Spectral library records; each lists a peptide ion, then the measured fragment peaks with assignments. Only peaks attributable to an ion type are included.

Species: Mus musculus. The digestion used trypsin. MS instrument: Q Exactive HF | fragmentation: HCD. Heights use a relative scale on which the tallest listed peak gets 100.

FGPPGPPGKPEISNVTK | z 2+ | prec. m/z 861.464
  add_peak(120.081, 4) immonium F
  add_peak(127.087, 3) int GP-CO
  add_peak(129.102, 41) y1-H2O
  add_peak(130.086, 5) y1-NH3
  add_peak(147.113, 10) y1
  add_peak(155.081, 4) int GP
  add_peak(230.149, 6) y2-H2O
  add_peak(248.160, 18) y2
  add_peak(252.134, 8) int GPP
  add_peak(302.150, 7) b3
  add_peak(309.156, 3) int GPPG
  add_peak(347.229, 14) y3
  add_peak(380.230, 6) int PPGK
  add_peak(399.205, 4) b4
  add_peak(406.209, 4) int PGPPG
  add_peak(428.229, 4) a5
  add_peak(438.213, 4) b5-H2O
  add_peak(456.224, 11) b5
  add_peak(461.271, 3) y4
  add_peak(548.304, 8) y5
  add_peak(553.277, 5) b6
  add_peak(633.855, 9) y12^2+
  add_peak(661.390, 5) y6
  add_peak(662.372, 6) y13^2+
  add_peak(688.359, 4) b14^2+
  add_peak(710.895, 9) y14^2+
  add_peak(750.417, 6) y15-H2O^2+
  add_peak(750.912, 8) y15-NH3^2+
  add_peak(759.420, 100) y15^2+
  add_peak(787.932, 14) y16^2+
  add_peak(835.445, 4) b9
  add_peak(852.960, 6) parent-NH3^2+
  add_peak(887.484, 23) y8
  add_peak(1169.652, 10) y11
  add_peak(1174.631, 5) b12
  add_peak(1266.705, 23) y12
  add_peak(1323.730, 12) y13
  add_peak(1375.708, 4) b14
  add_peak(1420.780, 32) y14
  add_peak(1474.766, 6) b15
Probability correct: 0.99

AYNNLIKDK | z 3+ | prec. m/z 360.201
  add_peak(84.081, 43) immonium K-NH3
  add_peak(86.097, 72) immonium L/I
  add_peak(87.056, 11) immonium N
  add_peak(88.040, 41) immonium D
  add_peak(129.103, 59) y1-H2O
  add_peak(130.087, 30) y1-NH3
  add_peak(136.076, 100) immonium Y
  add_peak(147.113, 75) y1
  add_peak(207.113, 38) a2
  add_peak(244.125, 5) y2-H2O
  add_peak(262.139, 15) y2
  add_peak(341.218, 5) int NLI
  add_peak(342.176, 9) int NNL
  add_peak(357.215, 11) y6-NH3^2+
  add_peak(390.235, 12) y3
  add_peak(414.234, 5) y7-NH3^2+
  add_peak(422.747, 7) y7^2+
  add_peak(503.321, 16) y4
  add_peak(505.242, 17) int YNNL
  add_peak(616.402, 8) y5
  add_peak(730.443, 8) y6
Probability correct: 0.99

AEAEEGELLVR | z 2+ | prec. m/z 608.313
  add_peak(84.045, 14) immonium E-H2O
  add_peak(86.097, 37) immonium L/I
  add_peak(102.055, 26) immonium E
  add_peak(158.092, 7) y1-NH3
  add_peak(159.076, 7) int EG-CO
  add_peak(173.092, 73) a2
  add_peak(175.119, 25) y1
  add_peak(183.076, 6) b2-H2O
  add_peak(187.070, 4) int EG
  add_peak(201.087, 100) b2
  add_peak(272.123, 23) b3
  add_peak(274.187, 14) y2
  add_peak(298.104, 3) int EEG-H2O
  add_peak(300.154, 3) int GEL
  add_peak(312.118, 7) int EAE-H2O
  add_peak(316.114, 3) int EEG
  add_peak(330.128, 10) int EAE
  add_peak(373.170, 5) a4
  add_peak(383.152, 3) b4-H2O
  add_peak(387.272, 13) y3
  add_peak(401.167, 6) b4
  add_peak(500.355, 17) y4
  add_peak(629.395, 8) y5
  add_peak(686.419, 68) y6
  add_peak(797.453, 8) y7-H2O
  add_peak(815.462, 71) y7
  add_peak(944.504, 39) y8
  add_peak(1015.542, 66) y9
  add_peak(1126.578, 5) y10-H2O
Probability correct: 0.99

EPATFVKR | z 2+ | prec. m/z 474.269
  add_peak(70.066, 26) immonium P
  add_peak(72.081, 6) immonium V
  add_peak(74.061, 4) immonium T
  add_peak(84.045, 5) immonium E-H2O
  add_peak(84.081, 22) immonium K-NH3
  add_peak(102.055, 3) a1
  add_peak(112.087, 3) immonium R-NH3
  add_peak(120.081, 5) immonium F
  add_peak(141.102, 4) int PA-CO
  add_peak(145.097, 28) int AT-CO
  add_peak(155.081, 8) int AT-H2O
  add_peak(158.092, 2) y1-NH3
  add_peak(169.097, 4) int PA
  add_peak(173.092, 10) int AT
  add_peak(175.119, 54) y1
  add_peak(199.108, 6) a2
  add_peak(209.092, 34) b2-H2O
  add_peak(275.178, 7) y4^2+
  add_peak(280.128, 4) b3-H2O
  add_peak(286.188, 6) y2-NH3
  add_peak(303.214, 35) y2
  add_peak(316.697, 3) y5-H2O^2+
  add_peak(325.702, 28) y5^2+
  add_peak(352.215, 4) y6-H2O^2+
  add_peak(361.221, 12) y6^2+
  add_peak(381.176, 18) b4-H2O
  add_peak(400.738, 4) y7-H2O^2+
  add_peak(402.282, 51) y3
  add_peak(409.745, 18) y7^2+
  add_peak(465.264, 100) parent-H2O^2+
  add_peak(528.249, 4) b5-H2O
  add_peak(549.351, 51) y4
  add_peak(650.397, 23) y5
  add_peak(721.437, 26) y6
Probability correct: 0.99

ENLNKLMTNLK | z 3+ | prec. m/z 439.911
  add_peak(102.055, 19) a1
  add_peak(104.053, 38) immonium M
  add_peak(129.102, 75) y1-H2O
  add_peak(130.086, 19) y1-NH3
  add_peak(147.112, 36) y1
  add_peak(200.139, 15) int NL-CO
  add_peak(216.097, 33) a2
  add_peak(217.137, 10) int LM-CO
  add_peak(226.082, 28) b2-H2O
  add_peak(228.134, 16) int NL
  add_peak(233.094, 5) int MT
  add_peak(242.185, 5) y2-H2O
  add_peak(243.145, 17) int NK
  add_peak(244.092, 5) b2
  add_peak(245.132, 7) int LM
  add_peak(260.196, 30) y2
  add_peak(329.128, 8) int MTN-H2O
  add_peak(329.181, 7) a3
  add_peak(339.165, 11) b3-H2O
  add_peak(347.138, 14) int MTN
  add_peak(356.229, 7) y3-H2O
  add_peak(357.214, 8) y3-NH3
  add_peak(374.238, 19) y3
  add_peak(415.745, 4) y7-NH3^2+
  add_peak(424.255, 11) y7^2+
  add_peak(453.210, 7) b4-H2O
  add_peak(458.260, 6) y4-NH3
  add_peak(460.223, 9) int LMTN
  add_peak(475.287, 86) y4
  add_peak(481.281, 20) y8^2+
  add_peak(537.821, 8) y9^2+
  add_peak(581.300, 7) b5-H2O
  add_peak(588.315, 16) y5-H2O
  add_peak(594.841, 5) y10^2+
  add_peak(606.327, 100) y5
  add_peak(694.388, 22) b6-H2O
  add_peak(701.401, 4) y6-H2O
  add_peak(719.413, 51) y6
  add_peak(847.506, 10) y7
  add_peak(961.546, 5) y8
Probability correct: 0.99

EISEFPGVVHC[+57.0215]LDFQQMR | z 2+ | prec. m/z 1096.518
  add_peak(175.119, 8) y1
  add_peak(215.139, 18) a2
  add_peak(243.133, 6) b2
  add_peak(254.149, 11) int PGV
  add_peak(312.155, 12) b3-H2O
  add_peak(353.218, 12) int PGVV
  add_peak(364.151, 11) int SEF
  add_peak(441.195, 14) b4-H2O
  add_peak(459.211, 14) b4
  add_peak(617.775, 7) y9^2+
  add_peak(709.345, 38) y5
  add_peak(793.880, 50) y13^2+
  add_peak(824.378, 13) y6
  add_peak(859.431, 10) b8
  add_peak(867.413, 18) y14^2+
  add_peak(937.453, 12) y7
  add_peak(958.484, 7) b9
  add_peak(975.454, 13) y16^2+
  add_peak(1087.515, 29) parent-H2O^2+
  add_peak(1088.002, 19) parent-NH3^2+
  add_peak(1234.548, 64) y9
  add_peak(1333.618, 48) y10
  add_peak(1432.660, 8) y11
  add_peak(1483.691, 8) b13
  add_peak(1489.724, 15) y12
  add_peak(1586.758, 100) y13
  add_peak(1733.807, 10) y14
Probability correct: 0.99